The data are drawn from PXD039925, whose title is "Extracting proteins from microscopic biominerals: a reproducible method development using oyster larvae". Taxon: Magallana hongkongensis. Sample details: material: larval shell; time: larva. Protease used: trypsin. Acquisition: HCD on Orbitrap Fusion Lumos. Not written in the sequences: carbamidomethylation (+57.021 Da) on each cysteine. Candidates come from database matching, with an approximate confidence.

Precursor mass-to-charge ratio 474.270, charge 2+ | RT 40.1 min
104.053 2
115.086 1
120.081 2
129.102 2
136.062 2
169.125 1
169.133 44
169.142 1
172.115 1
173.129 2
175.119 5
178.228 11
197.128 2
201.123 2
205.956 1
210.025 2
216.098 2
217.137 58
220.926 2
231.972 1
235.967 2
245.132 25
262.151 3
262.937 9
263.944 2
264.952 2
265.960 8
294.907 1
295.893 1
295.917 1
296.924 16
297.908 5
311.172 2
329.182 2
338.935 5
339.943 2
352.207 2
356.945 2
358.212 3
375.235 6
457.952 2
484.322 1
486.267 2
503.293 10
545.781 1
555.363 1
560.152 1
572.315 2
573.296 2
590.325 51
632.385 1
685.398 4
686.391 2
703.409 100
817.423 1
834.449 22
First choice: LMLSQLSR (confidence 99%)
Chemical formula: C40H74N12O12S | Matched intensity: 69% | Bonds covered: 7 of 7 | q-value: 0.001 | Protein: Uncharacterized protein (CGI_10007243, K1QDT3) | Measured neutral mass: 946.525 Da | Order taken from the database: none
Peak annotations:
- 104.053: imm M
- 173.129: LS-CO internal
- 175.119: y1
- 201.123: LS internal
- 216.098: SQ internal
- 217.137: a2
- 245.132: b2
- 262.151: y2
- 311.172: LSQ-H2O internal
- 329.182: LSQ internal
- 352.207: y6++
- 358.212: b3
- 375.235: y3
- 486.267: y4-NH3
- 503.293: y4
- 572.315: y5-H2O
- 590.325: y5
- 685.398: y6-H2O
- 686.391: b6
- 703.409: y6
- 817.423: y7-NH3
- 834.449: y7